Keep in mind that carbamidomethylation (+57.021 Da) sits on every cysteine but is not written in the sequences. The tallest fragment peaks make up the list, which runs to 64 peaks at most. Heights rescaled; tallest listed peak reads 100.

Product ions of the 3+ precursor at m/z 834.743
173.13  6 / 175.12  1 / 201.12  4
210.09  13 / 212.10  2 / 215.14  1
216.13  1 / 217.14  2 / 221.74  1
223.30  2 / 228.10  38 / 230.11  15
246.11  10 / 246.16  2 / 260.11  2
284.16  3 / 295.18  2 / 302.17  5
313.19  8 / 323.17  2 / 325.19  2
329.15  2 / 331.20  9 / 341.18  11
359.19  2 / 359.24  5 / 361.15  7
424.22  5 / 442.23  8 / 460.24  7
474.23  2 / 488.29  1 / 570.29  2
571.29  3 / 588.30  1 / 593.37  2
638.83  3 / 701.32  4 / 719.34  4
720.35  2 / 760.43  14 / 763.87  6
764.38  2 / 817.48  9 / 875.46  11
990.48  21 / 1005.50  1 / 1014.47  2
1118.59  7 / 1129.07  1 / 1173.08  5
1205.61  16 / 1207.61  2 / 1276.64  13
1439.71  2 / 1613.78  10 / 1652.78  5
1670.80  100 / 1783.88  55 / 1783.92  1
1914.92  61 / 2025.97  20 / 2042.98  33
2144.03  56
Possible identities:
1. ASSLTQMIGSSYASKDDSGKEIAR (confidence 99%)
Modifications: none; Theoretical neutral mass: 2501.2068 Da; Intensity explained: 90%; Backbone bonds with an ion: 18 of 23; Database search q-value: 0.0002; Protein match: Putative CRISPR-associated protein Cas7 (cas7-2, A0A060HTS9); Species: Nitrososphaera viennensis; Measured neutral mass: 2501.207 Da; Order not shown by the fragments: A1-S3, S18-E21
Matched peaks:
m/z 173.13: internal-SL-CO
m/z 175.12: y1
m/z 201.12: internal-SL
m/z 212.10: internal-TQ-H2O
m/z 215.14: internal-LT
m/z 216.13: internal-SK
m/z 228.10: b3-H2O
m/z 230.11: internal-TQ
m/z 246.11: b3
m/z 246.16: y2
m/z 260.11: internal-QM
m/z 284.16: internal-SLT-H2O
m/z 302.17: internal-SLT
m/z 331.20: a4
m/z 341.18: b4-H2O
m/z 359.19: b4
m/z 359.24: y3
m/z 361.15: internal-TQM
m/z 442.23: b5-H2O
m/z 460.24: b5
m/z 474.23: internal-LTQM
m/z 570.29: b6-H2O
m/z 588.30: b6
m/z 638.83: y12++
m/z 701.32: b7-H2O
m/z 719.34: b7
m/z 720.35: y13++
m/z 760.43: y7
m/z 763.87: y14++
m/z 875.46: y8
m/z 990.48: y9
m/z 1118.59: y10
m/z 1129.07: y21++
m/z 1205.61: y11
m/z 1276.64: y12
m/z 1439.71: y13
m/z 1613.78: y15
m/z 1652.78: y16-H2O
m/z 1670.80: y16
m/z 1783.88: y17
m/z 1914.92: y18
m/z 2025.97: y19-NH3
m/z 2042.98: y19
m/z 2144.03: y20

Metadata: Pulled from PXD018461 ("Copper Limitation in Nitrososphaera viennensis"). The sample was prepared from Nitrososphaera viennensis EN76. Conditions of this sample: strain: EN76; material: cells; treatment: copper limitation (TETA chelator); time: 13 days; extract: TRIzol protein extract. Proteolytic enzyme: trypsin. The peptides were measured on Q Exactive Plus. Fragments with a clear isotope pattern were recalculated as singly charged ions.